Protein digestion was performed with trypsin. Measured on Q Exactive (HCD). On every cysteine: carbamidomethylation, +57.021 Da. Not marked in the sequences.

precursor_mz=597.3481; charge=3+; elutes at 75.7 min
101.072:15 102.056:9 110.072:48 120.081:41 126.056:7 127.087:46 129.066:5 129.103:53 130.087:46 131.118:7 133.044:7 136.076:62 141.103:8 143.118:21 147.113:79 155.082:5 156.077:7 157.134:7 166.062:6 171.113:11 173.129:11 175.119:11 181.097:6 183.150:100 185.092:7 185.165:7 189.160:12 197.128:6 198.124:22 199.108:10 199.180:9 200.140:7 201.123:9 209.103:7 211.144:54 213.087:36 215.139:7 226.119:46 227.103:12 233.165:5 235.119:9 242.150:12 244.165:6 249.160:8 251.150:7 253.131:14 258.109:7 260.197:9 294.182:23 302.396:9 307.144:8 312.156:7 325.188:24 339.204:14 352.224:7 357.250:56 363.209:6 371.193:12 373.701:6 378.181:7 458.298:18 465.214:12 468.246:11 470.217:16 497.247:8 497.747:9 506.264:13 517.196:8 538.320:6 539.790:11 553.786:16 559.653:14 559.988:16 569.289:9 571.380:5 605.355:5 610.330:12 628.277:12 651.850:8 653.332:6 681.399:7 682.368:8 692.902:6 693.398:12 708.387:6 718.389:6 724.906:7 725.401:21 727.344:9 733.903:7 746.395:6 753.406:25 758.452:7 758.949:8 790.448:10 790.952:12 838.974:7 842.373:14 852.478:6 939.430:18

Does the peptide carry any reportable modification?
Yes. Mods: oxidation on M9.

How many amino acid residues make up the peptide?
15 residues long.

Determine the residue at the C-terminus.
K = lysine.

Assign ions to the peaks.
147.113 [y1+ +K], 260.197 [y2+ +I], 357.250 [y3+ +P], 458.298 [y4+ +T], 571.380 [y5+ +L], 605.355 [y10++], 733.903 [y12++ +QE], 790.448 [y13++ +L], 838.974 [y14++ +P], 559.653 [y14+++], 211.144 [b2+ +IP], 553.786 [b9++], 610.330 [b10++ +I], 129.103 [y1-H2O+], 130.087 [y1-NH3+], 724.906 [y12-H2O++], 758.452 [y13-CH4SO++], 708.387 [b12-H2O++], 183.150 [a2+], 339.204 [internal PLQ], 371.193 [internal LQE], 468.246 [internal PLQE], 718.389 [internal PLQELH], 101.072 [imm(Q)], 102.056 [imm(E)], 110.072 [imm(H)], 559.988 [y14+++ isotope], 758.949 [y13-CH4SO++ isotope], 790.952 [y13++ isotope]

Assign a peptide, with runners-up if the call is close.
IPLQELHQM(+15.99)ILTPIK
Chance of being right: 99%
Further peaks fit a co-eluting peptide: GFGHIGIAVPDVYSACK, charge 3, m/z 597.64; its peaks: 307.144 [y2+], 378.181 [y3+], 465.214 [y4+], 628.277 [y5+], 682.368 [b7+], 727.344 [y6+], 753.406 [b8+], 842.373 [y7+], 852.478 [b9+], 939.430 [y8+]